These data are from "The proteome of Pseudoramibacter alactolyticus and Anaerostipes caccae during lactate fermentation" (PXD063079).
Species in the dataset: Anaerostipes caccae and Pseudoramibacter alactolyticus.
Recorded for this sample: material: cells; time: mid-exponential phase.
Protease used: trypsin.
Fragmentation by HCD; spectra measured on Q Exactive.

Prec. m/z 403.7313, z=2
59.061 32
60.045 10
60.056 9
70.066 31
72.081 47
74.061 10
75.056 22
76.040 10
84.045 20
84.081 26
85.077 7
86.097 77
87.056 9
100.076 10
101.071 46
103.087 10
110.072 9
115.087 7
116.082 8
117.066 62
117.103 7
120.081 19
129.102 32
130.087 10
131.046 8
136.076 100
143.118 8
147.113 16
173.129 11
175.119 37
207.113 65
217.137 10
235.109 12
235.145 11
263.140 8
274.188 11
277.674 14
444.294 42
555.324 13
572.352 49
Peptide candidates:
1) AYQGIVR, highly likely
Molecular formula: C36H59N11O10
Theoretical neutral mass: 805.4446 Da
Error: +4.2 ppm
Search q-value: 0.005
Species: Anaerostipes caccae
Assigned peaks:
* 175.119 = y_1 +R
* 274.188 = y_2 +V
* 444.294 = y_4 +GI
* 572.352 = y_5 +Q
* 235.109 = b_2 +AY
* 555.324 = y_5-NH3
* 207.113 = a_2
* 72.081 = imm(V)
* 84.045 = imm(Q-NH3)
* 86.097 = imm(L/I)
* 101.071 = imm(Q)
* 136.076 = imm(Y)